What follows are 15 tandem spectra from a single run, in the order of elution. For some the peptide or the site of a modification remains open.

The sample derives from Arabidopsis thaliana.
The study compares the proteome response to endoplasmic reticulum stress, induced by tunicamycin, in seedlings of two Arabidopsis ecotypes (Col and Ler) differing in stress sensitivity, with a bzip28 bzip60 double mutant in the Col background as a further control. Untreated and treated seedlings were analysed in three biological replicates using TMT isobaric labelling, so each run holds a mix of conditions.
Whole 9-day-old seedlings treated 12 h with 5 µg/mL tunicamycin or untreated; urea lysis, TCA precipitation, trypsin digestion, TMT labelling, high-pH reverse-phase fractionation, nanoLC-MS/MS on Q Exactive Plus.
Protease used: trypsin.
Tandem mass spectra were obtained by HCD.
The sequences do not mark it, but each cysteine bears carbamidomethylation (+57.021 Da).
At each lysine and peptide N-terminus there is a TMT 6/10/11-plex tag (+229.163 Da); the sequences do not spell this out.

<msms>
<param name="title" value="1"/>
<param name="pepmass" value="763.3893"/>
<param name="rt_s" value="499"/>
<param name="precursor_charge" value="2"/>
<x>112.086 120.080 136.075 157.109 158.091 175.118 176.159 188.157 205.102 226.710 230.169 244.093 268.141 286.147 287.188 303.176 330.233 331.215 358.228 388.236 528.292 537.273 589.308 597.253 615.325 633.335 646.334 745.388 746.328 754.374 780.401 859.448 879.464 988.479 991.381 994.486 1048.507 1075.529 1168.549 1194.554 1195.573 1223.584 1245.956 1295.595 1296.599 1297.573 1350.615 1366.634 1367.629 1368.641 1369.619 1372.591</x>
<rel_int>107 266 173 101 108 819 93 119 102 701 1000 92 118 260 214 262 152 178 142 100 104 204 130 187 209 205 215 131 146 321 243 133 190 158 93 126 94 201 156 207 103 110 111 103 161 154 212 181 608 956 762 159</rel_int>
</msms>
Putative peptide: QSSTFVQSEQR
Estimated probability: 99%
Neutral mass: 1524.764 Da
Assignments: {"112.086": "Imm-R-17", "120.080": "Imm-F", "157.109": "y1-18", "158.091": "y1-17", "175.118": "y1", "230.169": "whole tag", "286.147": "y2-17", "303.176": "y2", "330.233": "a1", "358.228": "b1", "615.325": "b4-18", "633.335": "b4", "754.374": "p-18^2", "780.401": "b5", "879.464": "b6", "994.486": "y8", "1168.549": "y10", "1223.584": "b9"}

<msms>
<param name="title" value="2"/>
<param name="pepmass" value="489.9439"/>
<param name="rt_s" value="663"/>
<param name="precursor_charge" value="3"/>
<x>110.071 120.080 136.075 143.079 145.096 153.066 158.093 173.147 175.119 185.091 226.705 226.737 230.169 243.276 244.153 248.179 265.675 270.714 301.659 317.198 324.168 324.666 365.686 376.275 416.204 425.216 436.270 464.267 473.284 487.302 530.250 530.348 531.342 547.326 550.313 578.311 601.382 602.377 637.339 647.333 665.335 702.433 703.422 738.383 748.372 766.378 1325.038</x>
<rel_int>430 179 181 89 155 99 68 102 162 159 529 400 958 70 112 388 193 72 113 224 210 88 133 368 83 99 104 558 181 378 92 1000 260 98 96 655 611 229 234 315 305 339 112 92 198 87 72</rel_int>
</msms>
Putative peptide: SFNSTTAAT(-h2o)K
Estimated probability: 90%
Neutral mass: 1466.810 Da
Assignments: {"120.080": "Imm-F", "143.079": "int(AA)", "230.169": "whole tag", "265.675": "y3^2", "317.198": "b1", "376.275": "y1", "436.270": "a2", "464.267": "b2", "530.348": "y3", "550.313": "a3", "578.311": "b3", "601.382": "y4", "602.377": "y4+i", "637.339": "a4", "647.333": "b4-18", "665.335": "b4", "702.433": "y5", "738.383": "a5", "748.372": "b5-18", "766.378": "b5"}

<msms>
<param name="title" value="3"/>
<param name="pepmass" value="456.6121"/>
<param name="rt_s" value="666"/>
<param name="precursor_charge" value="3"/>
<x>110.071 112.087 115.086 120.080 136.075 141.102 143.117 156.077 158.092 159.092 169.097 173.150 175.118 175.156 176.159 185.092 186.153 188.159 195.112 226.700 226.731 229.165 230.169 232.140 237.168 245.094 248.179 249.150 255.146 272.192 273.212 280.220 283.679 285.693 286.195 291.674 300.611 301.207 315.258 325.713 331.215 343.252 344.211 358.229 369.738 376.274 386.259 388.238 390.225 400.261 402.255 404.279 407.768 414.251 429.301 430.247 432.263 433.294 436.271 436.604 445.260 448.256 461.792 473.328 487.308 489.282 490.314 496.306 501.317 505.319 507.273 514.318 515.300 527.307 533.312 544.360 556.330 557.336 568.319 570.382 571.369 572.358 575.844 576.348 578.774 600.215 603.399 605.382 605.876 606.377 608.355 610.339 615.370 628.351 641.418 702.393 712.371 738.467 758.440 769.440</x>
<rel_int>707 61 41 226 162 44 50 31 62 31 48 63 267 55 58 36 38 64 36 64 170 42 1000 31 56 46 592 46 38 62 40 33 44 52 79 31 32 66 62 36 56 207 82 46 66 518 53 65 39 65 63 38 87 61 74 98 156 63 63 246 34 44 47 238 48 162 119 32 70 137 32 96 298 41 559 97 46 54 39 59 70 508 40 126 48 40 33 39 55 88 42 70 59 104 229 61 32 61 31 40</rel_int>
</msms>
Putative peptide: AEPTPAPPK with an M+2 precursor
Estimated probability: 99%
Neutral mass: 1366.814 Da (M+2 peak)
Assignments: {"230.169": "whole tag", "237.168": "y2^2", "273.212": "a1", "285.693": "y3^2", "286.195": "y3^2+i", "301.207": "b1", "369.738": "y5^2", "376.274": "y1", "402.255": "a2", "430.247": "b2", "473.328": "y2", "527.307": "b3", "533.312": "y8^2", "570.382": "y3", "610.339": "b4-18", "628.351": "b4", "641.418": "y4", "738.467": "y5"}

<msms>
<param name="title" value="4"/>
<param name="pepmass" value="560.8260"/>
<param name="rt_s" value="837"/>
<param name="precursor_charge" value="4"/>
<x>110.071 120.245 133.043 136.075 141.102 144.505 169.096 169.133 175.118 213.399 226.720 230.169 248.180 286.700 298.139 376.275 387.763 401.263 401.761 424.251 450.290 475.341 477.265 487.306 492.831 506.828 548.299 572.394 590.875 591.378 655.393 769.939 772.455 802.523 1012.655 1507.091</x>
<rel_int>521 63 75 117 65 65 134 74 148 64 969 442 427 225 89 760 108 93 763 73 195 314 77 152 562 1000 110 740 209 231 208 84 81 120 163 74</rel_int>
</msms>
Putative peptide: KSQPIPAENN(deam)EPVK with an M+1 precursor
Estimated probability: 50%
Other possibilities: KSQPIPAEN(deam)NEPVK with an M+1 precursor [40%]
Neutral mass: 2239.275 Da (M+1 peak)
Assignments for the leading candidate: {"141.102": "int(PA-28)", "169.096": "int(PA)", "230.169": "whole tag", "286.700": "y3^2", "298.139": "int(PAE)", "376.275": "y1", "401.761": "b3^2", "450.290": "b4^2", "475.341": "y2", "506.828": "b5^2", "572.394": "y3", "590.875": "b7^2", "591.378": "b7^2+i", "655.393": "b8^2", "769.939": "b10^2", "802.523": "b3", "1012.655": "b5"}

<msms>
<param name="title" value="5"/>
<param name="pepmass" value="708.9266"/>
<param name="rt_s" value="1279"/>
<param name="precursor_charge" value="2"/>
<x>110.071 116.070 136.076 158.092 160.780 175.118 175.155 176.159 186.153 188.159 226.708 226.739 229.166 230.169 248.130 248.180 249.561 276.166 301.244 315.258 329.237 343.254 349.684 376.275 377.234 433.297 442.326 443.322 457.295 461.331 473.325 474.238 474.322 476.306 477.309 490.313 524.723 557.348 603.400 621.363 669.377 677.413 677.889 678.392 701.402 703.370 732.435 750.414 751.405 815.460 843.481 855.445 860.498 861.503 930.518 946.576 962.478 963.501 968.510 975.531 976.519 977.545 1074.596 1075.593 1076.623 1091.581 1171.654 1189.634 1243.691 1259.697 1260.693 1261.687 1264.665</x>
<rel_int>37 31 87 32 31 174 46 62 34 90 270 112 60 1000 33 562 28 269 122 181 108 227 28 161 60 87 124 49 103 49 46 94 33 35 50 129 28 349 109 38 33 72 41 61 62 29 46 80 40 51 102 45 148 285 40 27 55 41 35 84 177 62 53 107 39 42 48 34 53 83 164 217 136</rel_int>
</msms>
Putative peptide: IVN(deam)QELGGK
Estimated probability: 99%
Neutral mass: 1415.839 Da
Assignments: {"230.169": "whole tag", "315.258": "a1", "343.254": "b1", "376.275": "y1", "433.297": "y2", "442.326": "b2", "443.322": "b2+i", "490.313": "y3", "557.348": "b3", "603.400": "y4", "732.435": "y5", "843.481": "y6-17", "860.498": "y6", "975.531": "y7", "1074.596": "y8"}

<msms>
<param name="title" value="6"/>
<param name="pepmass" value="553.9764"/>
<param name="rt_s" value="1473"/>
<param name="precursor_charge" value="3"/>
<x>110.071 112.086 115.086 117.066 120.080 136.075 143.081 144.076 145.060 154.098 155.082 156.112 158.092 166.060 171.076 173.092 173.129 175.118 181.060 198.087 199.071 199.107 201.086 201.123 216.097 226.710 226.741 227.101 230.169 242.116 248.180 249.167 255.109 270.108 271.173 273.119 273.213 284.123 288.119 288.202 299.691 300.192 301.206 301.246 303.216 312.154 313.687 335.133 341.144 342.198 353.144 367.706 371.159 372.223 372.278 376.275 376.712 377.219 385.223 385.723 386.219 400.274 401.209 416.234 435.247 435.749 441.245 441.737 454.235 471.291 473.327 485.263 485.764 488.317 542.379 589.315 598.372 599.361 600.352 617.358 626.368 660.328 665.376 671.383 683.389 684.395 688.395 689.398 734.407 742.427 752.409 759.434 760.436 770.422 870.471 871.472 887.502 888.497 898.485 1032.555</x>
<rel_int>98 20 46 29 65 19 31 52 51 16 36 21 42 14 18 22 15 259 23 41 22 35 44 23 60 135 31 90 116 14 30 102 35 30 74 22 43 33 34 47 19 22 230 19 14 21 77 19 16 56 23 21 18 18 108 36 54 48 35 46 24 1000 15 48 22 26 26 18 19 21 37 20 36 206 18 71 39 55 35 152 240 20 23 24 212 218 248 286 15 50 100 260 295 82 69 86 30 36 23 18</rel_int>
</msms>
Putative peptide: AVPEGSQAAESLLR with an M+3 precursor
Estimated probability: 99%
Neutral mass: 1658.907 Da (M+3 peak)
Assignments: {"112.086": "Imm-R-17", "115.086": "int(AA-28)", "117.066": "int(GS-28)", "143.081": "int(AA)", "145.060": "int(GS)", "158.092": "y1-17", "173.092": "int(AE-28)", "173.129": "int(SL-28)", "175.118": "y1", "198.087": "int(SQ-18)", "199.107": "int(PE-28)", "201.086": "int(AE)", "201.123": "int(SL)", "216.097": "int(SQ)", "227.101": "int(PE)", "230.169": "whole tag", "255.109": "int(GSQ-18)", "270.108": "int(AES-18)", "271.173": "y2-17", "273.119": "int(GSQ)", "273.213": "a1", "284.123": "int(PEG)", "288.119": "int(AES)", "288.202": "y2", "301.206": "b1", "371.159": "int(PEGS)", "372.278": "a2", "400.274": "b2", "435.247": "y8-18^2", "435.749": "y8-18^2+i", "471.291": "y4-17", "488.317": "y4", "598.372": "a4", "617.358": "y5", "626.368": "b4", "665.376": "b5-18", "683.389": "b5", "684.395": "b5+i", "688.395": "y6", "689.398": "y6+i", "742.427": "a6", "752.409": "b6-18", "759.434": "y7", "760.436": "y7+i", "770.422": "b6", "870.471": "y8-17", "871.472": "y8-17+i", "898.485": "b7"}

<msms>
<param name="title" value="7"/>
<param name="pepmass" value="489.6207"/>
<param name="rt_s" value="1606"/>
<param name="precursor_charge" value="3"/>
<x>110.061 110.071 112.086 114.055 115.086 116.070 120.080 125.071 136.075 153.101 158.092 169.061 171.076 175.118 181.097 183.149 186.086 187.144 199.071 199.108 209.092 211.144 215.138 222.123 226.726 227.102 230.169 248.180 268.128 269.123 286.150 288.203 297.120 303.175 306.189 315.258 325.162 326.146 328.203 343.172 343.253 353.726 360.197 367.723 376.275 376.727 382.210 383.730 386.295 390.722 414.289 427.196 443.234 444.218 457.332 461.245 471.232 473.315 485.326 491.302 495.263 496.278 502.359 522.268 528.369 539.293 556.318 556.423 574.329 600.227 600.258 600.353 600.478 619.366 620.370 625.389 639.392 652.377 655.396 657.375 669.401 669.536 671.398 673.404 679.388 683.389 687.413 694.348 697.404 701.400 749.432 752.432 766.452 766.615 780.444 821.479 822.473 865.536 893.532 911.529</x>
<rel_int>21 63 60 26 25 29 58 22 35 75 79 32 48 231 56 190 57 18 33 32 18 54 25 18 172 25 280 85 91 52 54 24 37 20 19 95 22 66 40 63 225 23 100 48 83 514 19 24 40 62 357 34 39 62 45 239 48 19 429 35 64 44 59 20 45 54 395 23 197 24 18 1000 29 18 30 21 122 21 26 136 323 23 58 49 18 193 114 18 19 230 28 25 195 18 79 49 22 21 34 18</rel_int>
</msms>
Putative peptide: unidentified
Neutral mass: 1465.840 Da

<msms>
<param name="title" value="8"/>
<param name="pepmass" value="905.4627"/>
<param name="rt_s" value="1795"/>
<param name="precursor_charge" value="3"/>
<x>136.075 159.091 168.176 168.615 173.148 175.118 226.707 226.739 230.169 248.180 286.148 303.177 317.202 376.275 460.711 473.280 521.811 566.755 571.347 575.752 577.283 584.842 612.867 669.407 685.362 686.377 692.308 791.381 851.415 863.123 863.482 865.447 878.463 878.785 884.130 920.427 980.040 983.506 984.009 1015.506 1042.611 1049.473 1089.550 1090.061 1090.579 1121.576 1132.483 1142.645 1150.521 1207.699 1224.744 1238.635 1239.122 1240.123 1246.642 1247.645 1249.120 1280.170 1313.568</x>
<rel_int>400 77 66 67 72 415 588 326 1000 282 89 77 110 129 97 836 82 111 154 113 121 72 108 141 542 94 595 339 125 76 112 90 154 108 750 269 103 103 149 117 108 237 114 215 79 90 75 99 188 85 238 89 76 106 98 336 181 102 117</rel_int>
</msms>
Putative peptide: SMEDVEETYIM(ox)VKPDGIQR
Estimated probability: 99%
Neutral mass: 2713.366 Da
Assignments: {"136.075": "Imm-Y", "175.118": "y1", "230.169": "whole tag", "286.148": "y2-17", "303.177": "y2", "317.202": "b1", "473.280": "y4", "521.811": "y7^2", "571.347": "y8^2", "577.283": "b3", "669.407": "int(VKPD)", "685.362": "y6", "686.377": "y6+i", "692.308": "b4", "791.381": "b5", "884.130": "p-64^3", "920.427": "b6", "1015.506": "b13^2", "1042.611": "y7", "1049.473": "b7", "1121.576": "b15^2", "1132.483": "b8-18", "1150.521": "b8", "1313.568": "b9"}

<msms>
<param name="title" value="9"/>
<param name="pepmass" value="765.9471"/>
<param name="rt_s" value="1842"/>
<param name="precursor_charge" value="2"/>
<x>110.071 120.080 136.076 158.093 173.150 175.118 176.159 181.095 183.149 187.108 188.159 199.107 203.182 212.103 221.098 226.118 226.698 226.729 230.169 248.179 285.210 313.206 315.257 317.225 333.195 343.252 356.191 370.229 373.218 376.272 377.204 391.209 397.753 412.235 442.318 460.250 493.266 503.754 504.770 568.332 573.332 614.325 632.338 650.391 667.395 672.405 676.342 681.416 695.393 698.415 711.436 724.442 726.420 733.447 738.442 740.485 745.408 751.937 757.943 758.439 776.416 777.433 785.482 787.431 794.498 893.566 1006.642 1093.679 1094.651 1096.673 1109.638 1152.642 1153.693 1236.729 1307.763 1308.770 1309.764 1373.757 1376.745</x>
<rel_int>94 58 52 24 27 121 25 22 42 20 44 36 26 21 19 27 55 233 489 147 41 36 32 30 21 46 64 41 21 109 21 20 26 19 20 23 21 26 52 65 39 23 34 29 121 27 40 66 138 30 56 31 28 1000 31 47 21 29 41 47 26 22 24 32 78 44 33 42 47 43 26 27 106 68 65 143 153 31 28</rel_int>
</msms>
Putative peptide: M(ox)GPTILVLSPTR with an M+1 precursor
Estimated probability: 90%
Neutral mass: 1529.880 Da (M+1 peak)
Assignments: {"158.093": "y1-17", "175.118": "y1", "230.169": "whole tag", "356.191": "y3-17", "370.229": "b2-64", "373.218": "y3", "377.204": "b1", "460.250": "y4", "568.332": "y11-18^2", "573.332": "y5", "614.325": "b4-18", "632.338": "b4", "672.405": "y6", "681.416": "b5-64", "733.447": "p-64^2", "745.408": "b5", "785.482": "y7", "794.498": "b6-64", "893.566": "b7-64", "1006.642": "b8-64", "1093.679": "b9-64", "1096.673": "y10", "1153.693": "y11", "1236.729": "b10-18"}

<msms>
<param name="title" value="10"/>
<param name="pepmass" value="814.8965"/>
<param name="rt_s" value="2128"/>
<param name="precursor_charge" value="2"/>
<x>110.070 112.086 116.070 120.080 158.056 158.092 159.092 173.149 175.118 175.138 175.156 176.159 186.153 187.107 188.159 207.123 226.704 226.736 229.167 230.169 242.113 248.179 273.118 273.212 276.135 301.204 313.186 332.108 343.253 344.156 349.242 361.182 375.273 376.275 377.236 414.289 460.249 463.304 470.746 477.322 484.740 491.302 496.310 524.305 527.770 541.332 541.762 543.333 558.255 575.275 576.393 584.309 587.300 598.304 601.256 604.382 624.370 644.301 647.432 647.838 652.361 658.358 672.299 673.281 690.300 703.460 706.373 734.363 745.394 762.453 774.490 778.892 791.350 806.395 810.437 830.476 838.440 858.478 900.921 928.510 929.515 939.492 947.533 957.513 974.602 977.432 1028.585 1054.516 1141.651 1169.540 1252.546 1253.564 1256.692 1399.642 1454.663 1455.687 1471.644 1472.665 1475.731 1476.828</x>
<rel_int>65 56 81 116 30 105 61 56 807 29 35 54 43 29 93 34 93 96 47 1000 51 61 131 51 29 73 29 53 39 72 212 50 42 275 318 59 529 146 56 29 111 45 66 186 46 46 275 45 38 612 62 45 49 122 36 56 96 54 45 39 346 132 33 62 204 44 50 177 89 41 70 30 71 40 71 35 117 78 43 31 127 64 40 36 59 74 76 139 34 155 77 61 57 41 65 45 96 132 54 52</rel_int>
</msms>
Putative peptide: FFQWTN(deam)DVADR
Estimated probability: 99%
Neutral mass: 1627.778 Da
Assignments: {"112.086": "Imm-R-17", "120.080": "Imm-F", "158.092": "y1-17", "159.092": "Imm-W", "175.118": "y1", "230.169": "whole tag", "273.118": "y2-17", "276.135": "int(FQ)", "332.108": "int(TN(deam)D)", "344.156": "y3-17", "349.242": "a1", "361.182": "y3", "377.236": "b1", "460.249": "y4", "496.310": "a2", "524.305": "b2", "575.275": "y5", "624.370": "a3", "652.361": "b3", "672.299": "y6-18", "673.281": "y6-17", "690.300": "y6", "791.350": "y7", "810.437": "a4", "838.440": "b4", "939.492": "b5", "977.432": "y8", "1054.516": "b6", "1169.540": "b7", "1252.546": "y10", "1253.564": "y10+i", "1454.663": "b10", "1455.687": "b10+i"}

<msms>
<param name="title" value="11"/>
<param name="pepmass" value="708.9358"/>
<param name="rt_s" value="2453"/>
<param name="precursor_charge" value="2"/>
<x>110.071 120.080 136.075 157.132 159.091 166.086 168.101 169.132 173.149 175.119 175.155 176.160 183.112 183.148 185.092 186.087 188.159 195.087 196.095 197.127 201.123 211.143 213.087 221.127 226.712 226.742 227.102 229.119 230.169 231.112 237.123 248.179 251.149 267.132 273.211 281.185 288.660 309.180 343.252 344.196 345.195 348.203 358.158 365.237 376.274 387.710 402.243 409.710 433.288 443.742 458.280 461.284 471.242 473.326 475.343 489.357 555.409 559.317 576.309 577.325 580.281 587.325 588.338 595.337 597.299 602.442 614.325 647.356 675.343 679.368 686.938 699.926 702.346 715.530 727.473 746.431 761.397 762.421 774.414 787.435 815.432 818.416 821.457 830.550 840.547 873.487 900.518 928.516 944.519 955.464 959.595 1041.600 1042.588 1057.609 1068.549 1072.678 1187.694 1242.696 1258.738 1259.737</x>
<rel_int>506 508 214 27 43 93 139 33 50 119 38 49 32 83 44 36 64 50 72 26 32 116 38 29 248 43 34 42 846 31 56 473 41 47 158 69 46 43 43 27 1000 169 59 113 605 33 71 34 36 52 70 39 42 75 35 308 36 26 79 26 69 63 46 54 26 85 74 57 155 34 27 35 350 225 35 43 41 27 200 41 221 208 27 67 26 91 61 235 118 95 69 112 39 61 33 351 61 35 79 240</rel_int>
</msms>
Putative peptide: N(deam)LEDLIIK
Estimated probability: 99%
Neutral mass: 1415.857 Da
Assignments: {"230.169": "whole tag", "345.195": "b1", "358.158": "int(LED)", "376.274": "y1", "458.280": "b2", "471.242": "int(LEDL)", "489.357": "y2", "587.325": "b3", "588.338": "b3+i", "602.442": "y3", "699.926": "p-18^2", "702.346": "b4", "715.530": "y4", "787.435": "a5", "815.432": "b5", "830.550": "y5", "900.518": "a6", "928.516": "b6", "959.595": "y6", "1041.600": "b7", "1042.588": "b7+i", "1072.678": "y7"}

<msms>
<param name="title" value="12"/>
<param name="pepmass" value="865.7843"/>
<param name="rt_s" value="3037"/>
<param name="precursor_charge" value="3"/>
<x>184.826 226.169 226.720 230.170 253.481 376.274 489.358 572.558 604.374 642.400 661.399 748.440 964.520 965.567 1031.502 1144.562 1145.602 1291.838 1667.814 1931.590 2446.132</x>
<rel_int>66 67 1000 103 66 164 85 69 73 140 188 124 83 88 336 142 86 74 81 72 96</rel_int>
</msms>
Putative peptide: GELIGGCDIIMELSESGDLK with an M+1 precursor
Estimated probability: 90%
Neutral mass: 2594.331 Da (M+1 peak)
Assignments: {"230.170": "whole tag", "376.274": "y1", "489.358": "y2", "604.374": "y3", "642.400": "b4", "661.399": "y4", "748.440": "y5", "964.520": "y7", "1031.502": "b8", "1144.562": "b9", "1145.602": "y19-18^2"}

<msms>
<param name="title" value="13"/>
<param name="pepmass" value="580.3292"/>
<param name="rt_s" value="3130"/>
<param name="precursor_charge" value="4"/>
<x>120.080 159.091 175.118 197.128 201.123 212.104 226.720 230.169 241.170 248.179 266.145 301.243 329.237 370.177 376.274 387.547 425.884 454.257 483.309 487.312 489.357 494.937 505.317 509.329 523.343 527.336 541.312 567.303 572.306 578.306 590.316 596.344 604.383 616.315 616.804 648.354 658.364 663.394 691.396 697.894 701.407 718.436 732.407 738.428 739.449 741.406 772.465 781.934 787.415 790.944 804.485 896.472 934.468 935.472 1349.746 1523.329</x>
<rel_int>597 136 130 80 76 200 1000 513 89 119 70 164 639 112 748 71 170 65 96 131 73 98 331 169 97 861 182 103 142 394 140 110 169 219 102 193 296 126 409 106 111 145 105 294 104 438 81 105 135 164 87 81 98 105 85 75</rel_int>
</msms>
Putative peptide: VPTPNVSVVDLVINVEK and a calcium ion in place of two protons (+37.947 Da), position not fixed by the fragments
Estimated probability: 90%
Neutral mass: 2317.288 Da
Assignments: {"212.104": "int(PN)", "230.169": "whole tag", "301.243": "a1", "329.237": "b1", "376.274": "y1", "487.312": "y2-18", "505.317": "y2", "509.329": "b3-18", "527.336": "b3", "590.316": "y8-17^2", "596.344": "int(PNVSVV)", "604.383": "y3", "648.354": "y9^2", "697.894": "y10^2", "701.407": "y4-17", "718.436": "y4", "732.407": "y11-18^2", "738.428": "b5", "741.406": "y11^2", "781.934": "y12-18^2", "790.944": "y12^2"}

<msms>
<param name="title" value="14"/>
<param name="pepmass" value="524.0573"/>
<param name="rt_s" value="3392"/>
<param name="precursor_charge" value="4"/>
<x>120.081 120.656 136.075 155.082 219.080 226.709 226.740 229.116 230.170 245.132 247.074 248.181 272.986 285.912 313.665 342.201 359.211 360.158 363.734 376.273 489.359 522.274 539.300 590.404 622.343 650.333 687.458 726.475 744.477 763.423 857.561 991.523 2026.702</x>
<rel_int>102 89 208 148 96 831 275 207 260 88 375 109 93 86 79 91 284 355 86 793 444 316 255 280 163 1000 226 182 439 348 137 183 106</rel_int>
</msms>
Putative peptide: EYQIIDMLIGPTLK with an M+1 precursor
Estimated probability: 99%
Neutral mass: 2092.200 Da (M+1 peak)
Assignments: {"136.075": "Imm-Y", "155.082": "int(GP)", "219.080": "int(DM-28)", "229.116": "int(ID)", "230.170": "whole tag", "245.132": "int(ML)", "247.074": "int(DM)", "342.201": "int(IID)", "359.211": "b1", "360.158": "int(IDM)", "363.734": "y5-18^2", "376.273": "y1", "489.359": "y2", "522.274": "b2", "590.404": "y3", "622.343": "a3", "650.333": "b3", "687.458": "y4", "726.475": "y5-18", "744.477": "y5", "763.423": "b4", "857.561": "y6", "991.523": "b6"}

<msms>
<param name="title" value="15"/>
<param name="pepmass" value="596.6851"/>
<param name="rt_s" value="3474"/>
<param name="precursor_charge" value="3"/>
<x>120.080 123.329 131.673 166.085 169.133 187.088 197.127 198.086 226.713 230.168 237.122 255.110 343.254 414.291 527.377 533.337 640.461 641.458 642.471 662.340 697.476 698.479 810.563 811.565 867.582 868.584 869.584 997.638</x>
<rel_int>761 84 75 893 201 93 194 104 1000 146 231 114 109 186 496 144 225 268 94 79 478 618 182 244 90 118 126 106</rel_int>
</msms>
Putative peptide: IALIGLGQSVSSPVAF
Estimated probability: 99%
Neutral mass: 1787.033 Da
Assignments: {"120.080": "Imm-F", "166.085": "y1", "169.133": "int(PV-28)", "197.127": "int(PV)", "230.168": "whole tag", "237.122": "y2", "343.254": "b1", "414.291": "b2", "527.377": "b3", "640.461": "b4", "697.476": "b5", "810.563": "b6", "867.582": "b7"}